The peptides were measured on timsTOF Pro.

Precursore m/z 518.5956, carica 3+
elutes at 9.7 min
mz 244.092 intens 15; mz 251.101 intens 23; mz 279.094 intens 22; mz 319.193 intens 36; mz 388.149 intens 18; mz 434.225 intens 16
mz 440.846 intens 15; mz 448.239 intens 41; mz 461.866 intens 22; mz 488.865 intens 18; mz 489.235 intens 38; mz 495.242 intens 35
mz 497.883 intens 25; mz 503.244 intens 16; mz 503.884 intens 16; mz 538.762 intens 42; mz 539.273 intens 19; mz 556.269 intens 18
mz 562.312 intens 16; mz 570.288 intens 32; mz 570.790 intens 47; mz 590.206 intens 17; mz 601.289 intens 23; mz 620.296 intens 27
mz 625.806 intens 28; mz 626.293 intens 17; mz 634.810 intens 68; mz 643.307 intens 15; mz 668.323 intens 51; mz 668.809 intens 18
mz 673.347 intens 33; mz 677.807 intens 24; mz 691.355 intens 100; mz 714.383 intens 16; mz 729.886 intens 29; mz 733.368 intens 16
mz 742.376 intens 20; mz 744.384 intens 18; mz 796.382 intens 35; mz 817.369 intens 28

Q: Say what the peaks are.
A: 319.193 [y3]; 448.239 [y4]; 668.323 [y6]; 796.382 [y7]; 570.288 [y10++]; 634.810 [y11++]; 691.355 [y12++]; 625.806 [y11-H2O++]; 626.293 [y11-NH3++]; 733.368 [y13-NH3++]

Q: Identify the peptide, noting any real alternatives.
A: ATIEKSQQGYEATK
Probability: 99%

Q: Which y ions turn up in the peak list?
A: y3, y4, y6, y7, y10, y11 and y12.